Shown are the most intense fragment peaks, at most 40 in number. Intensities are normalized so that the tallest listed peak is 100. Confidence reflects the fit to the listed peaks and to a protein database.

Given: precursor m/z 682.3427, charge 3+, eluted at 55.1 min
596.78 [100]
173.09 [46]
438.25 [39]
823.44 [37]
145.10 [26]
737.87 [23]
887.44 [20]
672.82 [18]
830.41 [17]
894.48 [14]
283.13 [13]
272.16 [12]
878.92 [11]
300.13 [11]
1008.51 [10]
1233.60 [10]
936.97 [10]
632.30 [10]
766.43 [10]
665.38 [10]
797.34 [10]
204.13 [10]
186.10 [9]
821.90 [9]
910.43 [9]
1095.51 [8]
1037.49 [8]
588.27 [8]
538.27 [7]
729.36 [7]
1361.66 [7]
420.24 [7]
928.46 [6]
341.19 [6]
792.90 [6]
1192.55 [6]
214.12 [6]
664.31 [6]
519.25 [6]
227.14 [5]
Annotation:
- 204.13: y2 +GK
- 341.19: y3 +H
- 438.25: y4 +P
- 766.43: y7 +TNL
- 823.44: y8 +G
- 894.48: y9 +A
- 1233.60: y13
- 1361.66: y14 +Q
- 737.87: y15(2+) +L
- 830.41: y17(2+) +GQ
- 887.44: y18(2+) +N
- 936.97: y19(2+) +V
- 173.09: b2 +TA
- 272.16: b3 +V
- 1037.49: b11
- 420.24: y4-H2O
- 672.82: y14-NH3(2+)
- 729.36: y15-NH3(2+)
- 792.90: y16-H2O(2+)
- 821.90: y17-NH3(2+)
- 878.92: y18-NH3(2+)
- 928.46: y19-NH3(2+)
- 145.10: a2
- 214.12: internal VN
- 300.13: internal NGQ
Sequences that fit:
  TAVNGQLQN[Ammonia-loss]GANAGTNLPHGK (uncertain, 55%)
  TAVNGQLQ[Ammonia-loss]NGANAGTNLPHGK (outside chance, 10%)
  TAVNGQLQNGAN[Ammonia-loss]AGTNLPHGK (outside chance, 5%)
The doubt is over which residue is modified.

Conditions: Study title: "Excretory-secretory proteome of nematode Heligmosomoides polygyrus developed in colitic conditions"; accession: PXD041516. The biological source of the sample is Heligmosomoides polygyrus bakeri. Proteins were cut into peptides with trypsin. The mass spectrometer used for acquisition was LTQ Orbitrap Elite.